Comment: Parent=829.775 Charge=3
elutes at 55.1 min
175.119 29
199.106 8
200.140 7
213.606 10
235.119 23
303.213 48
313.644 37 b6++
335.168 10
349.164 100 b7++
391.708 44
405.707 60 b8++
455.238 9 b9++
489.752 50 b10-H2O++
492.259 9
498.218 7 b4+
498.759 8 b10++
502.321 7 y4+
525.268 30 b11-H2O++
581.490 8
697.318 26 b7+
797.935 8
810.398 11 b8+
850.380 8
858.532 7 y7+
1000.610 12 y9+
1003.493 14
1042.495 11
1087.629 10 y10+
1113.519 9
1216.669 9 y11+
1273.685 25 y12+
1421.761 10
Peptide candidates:
1. RM[+15.9949]GHAGAIVSAFGESAAEKVEILK - very high, 99%
Bonds covered: 12 of 23
Neutral mass: 2486.303 Da
Order taken from the database: R1-H4, A5-G6, A11-F12, E18-V20, E21-K24

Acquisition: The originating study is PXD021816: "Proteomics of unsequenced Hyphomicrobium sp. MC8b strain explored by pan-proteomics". Sample from Hyphomicrobium sp. MC8b. Cell pellets lysed in LDS buffer with bead beating; short SDS-PAGE, single gel band in-gel trypsin digestion; nanoLC C18 90-min gradient on Q Exactive HF, Top20 data-dependent HCD, label-free quantification. The proteins had been digested by trypsin. Instrument for these spectra: Q Exactive HF.